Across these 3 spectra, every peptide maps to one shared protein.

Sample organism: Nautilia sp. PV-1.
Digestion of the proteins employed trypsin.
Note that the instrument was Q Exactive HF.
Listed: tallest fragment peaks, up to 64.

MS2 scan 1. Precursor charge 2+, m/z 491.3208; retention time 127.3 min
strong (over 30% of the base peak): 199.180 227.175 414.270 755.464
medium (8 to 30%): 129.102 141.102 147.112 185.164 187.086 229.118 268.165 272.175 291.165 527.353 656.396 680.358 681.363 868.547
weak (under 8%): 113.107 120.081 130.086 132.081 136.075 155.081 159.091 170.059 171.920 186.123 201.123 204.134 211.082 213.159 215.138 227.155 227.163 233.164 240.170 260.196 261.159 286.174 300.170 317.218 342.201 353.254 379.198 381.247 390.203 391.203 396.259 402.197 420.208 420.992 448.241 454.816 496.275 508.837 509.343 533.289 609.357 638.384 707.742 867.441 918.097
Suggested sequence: ILVELPGIK (prob. 99%)
Peak annotations:
129.102,y1-H2O
130.086,y1-NH3
147.112,y1
155.081,PG internal
185.164,LV-CO internal
199.180,a2
201.123,VE-CO internal
213.159,LV internal
227.175,b2
229.118,VE internal
260.196,y2
268.165,LPG internal
317.218,y3
342.201,LVE internal
381.247,LPGI internal
396.259,y4-H2O
414.270,y4
527.353,y5
638.384,y6-H2O
656.396,y6
755.464,y7
868.547,y8

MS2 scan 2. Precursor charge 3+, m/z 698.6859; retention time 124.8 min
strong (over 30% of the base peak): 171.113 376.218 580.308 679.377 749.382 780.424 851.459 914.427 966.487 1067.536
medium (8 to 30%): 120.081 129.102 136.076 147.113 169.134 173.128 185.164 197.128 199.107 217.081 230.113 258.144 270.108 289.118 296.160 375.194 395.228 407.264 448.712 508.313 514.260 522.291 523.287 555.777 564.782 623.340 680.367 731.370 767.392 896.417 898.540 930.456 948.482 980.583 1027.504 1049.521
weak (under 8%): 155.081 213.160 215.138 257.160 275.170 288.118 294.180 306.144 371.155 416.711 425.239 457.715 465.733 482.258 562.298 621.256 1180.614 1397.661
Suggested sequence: TPPVLDGSM[+15.9949]ITDATVGFTQK (prob. 98%)
Peak annotations:
120.081,immonium F
129.102,y1-H2O
147.113,y1
169.134,PV-CO internal
171.113,a2
185.164,VL-CO internal
197.128,PV internal
199.107,b2
213.160,VL internal
215.138,IT internal
217.081,TD internal
230.113,TQ internal
257.160,y2-H2O
258.144,y2-NH3
270.108,TDA-H2O internal
275.170,y2
288.118,TDA internal
294.180,PPV internal
296.160,b3
306.144,GFT internal
376.218,y3
395.228,b4
407.264,PPVL internal
425.239,PVLD internal
482.258,PVLDG internal
508.313,b5
522.291,PPVLD internal
523.287,y4
562.298,y5-H2O
580.308,y5
623.340,b6
679.377,y6
680.367,b7
749.382,b8-H2O
767.392,b8
780.424,y7
851.459,y8
896.417,b9-H2O
914.427,b9
966.487,y9
1027.504,b10
1049.521,y10-H2O
1067.536,y10
1180.614,y11
1397.661,b14-H2O

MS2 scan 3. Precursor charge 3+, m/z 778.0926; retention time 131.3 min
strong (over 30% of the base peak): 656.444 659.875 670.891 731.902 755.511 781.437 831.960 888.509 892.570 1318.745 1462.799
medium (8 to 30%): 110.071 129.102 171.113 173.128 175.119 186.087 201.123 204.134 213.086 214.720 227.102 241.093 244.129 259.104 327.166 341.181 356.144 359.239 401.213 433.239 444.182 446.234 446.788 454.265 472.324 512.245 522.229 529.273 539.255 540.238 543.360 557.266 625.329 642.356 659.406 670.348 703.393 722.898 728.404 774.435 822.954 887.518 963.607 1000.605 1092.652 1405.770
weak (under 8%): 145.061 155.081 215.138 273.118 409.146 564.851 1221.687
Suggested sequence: IGGGSGQITVGSPEEAHVLAIALR (prob. 99%)
Peak annotations:
110.071,immonium H
145.061,GS internal
171.113,b2
173.128,TV-CO internal
175.119,y1
186.087,GQ internal
201.123,TV internal
215.138,IT internal
227.102,PE internal
244.129,VGS internal
259.104,GGGS internal
273.118,SGQ internal
341.181,VGSP internal
356.144,PEE internal
359.239,y3
446.788,y8²⁺
472.324,y4
529.273,a7
539.255,b7-H2O
540.238,b7-NH3
543.360,y5
557.266,b7
642.356,a8
656.444,y6
659.875,y12²⁺
670.348,b8
703.393,y13²⁺
722.898,y14-H2O²⁺
731.902,y14²⁺
755.511,y7
781.437,y15²⁺
822.954,y16-H2O²⁺
831.960,y16²⁺
888.509,y17²⁺
892.570,y8
963.607,y9
1092.652,y10
1221.687,y11
1318.745,y12
1405.770,y13
1462.799,y14

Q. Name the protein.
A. Protein translocase subunit SecD (secD, B9L684, Nautilia profundicola).

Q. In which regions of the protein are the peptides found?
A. ILVELPGIK (169-177), TPPVLDGSMITDATVGFTQK (234-253), IGGGSGQITVGSPEEAHVLAIALR (301-324).

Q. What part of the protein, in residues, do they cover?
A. 53 out of 518 residues (10%).